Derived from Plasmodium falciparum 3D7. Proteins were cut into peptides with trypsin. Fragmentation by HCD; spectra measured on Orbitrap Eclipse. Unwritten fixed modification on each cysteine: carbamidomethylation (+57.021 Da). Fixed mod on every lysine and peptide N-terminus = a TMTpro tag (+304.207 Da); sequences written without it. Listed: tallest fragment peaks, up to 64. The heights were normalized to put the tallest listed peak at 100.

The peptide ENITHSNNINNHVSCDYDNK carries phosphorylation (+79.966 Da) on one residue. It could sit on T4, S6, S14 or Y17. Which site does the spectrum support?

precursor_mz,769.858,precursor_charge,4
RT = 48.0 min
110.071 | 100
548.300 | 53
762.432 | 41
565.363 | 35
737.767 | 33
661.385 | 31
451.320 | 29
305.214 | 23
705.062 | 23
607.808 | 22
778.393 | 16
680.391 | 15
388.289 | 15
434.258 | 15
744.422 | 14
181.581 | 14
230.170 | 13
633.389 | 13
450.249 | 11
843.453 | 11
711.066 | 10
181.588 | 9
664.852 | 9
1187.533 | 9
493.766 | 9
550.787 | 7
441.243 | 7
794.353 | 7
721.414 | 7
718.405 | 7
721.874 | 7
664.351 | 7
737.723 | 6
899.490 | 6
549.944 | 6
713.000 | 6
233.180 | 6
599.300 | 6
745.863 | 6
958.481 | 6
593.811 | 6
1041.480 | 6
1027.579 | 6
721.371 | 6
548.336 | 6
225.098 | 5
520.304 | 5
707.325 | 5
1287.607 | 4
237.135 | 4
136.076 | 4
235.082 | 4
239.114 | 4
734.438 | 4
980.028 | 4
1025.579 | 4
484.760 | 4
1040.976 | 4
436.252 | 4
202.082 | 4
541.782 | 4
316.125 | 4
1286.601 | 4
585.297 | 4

The location is S14: ENITHSNNINNHVS[Phospho]CDYDNK. y4 at 843.453 and y5 at 958.481 will fit S14 but will not fit Y17. On the basis of b6^2 at 493.766, b8^2 at 607.808 and b11^2 at 778.393, the site that fits is S14, not S6. The evidence from b8^2 at 607.808, b4 at 762.432 and b11^2 at 778.393 fits S14 and not T4.

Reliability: 99%
Fragment ions: 451.32 y1, 565.36 y2, 680.39 y3, 843.45 y4, 958.48 y5, 434.26 b1, 548.30 b2, 661.39 b3, 762.43 b4, 899.49 b5, 450.25 b5^2, 493.77 b6^2, 550.79 b7^2, 607.81 b8^2, 664.35 b9^2, 721.37 b10^2, 778.39 b11^2, 548.34 y2-NH3, 1187.53 y7-H3PO4, 1286.60 y8-H3PO4, 744.42 b4-H2O, 441.24 b5-H2O^2, 484.76 b6-H2O^2, 541.78 b7-H2O^2, 599.30 b8-NH3^2, 520.30 a2, 633.39 a3, 734.44 a4, 202.08 internal-SN, 225.10 internal-HS, 237.14 internal-HV, 239.11 internal-TH, 316.13 internal-SNN, 110.07 immonium H, 136.08 immonium Y, 305.21 intact tag, 664.85 b9^2+i, 721.87 b10^2+i, 1287.61 y8-H3PO4+i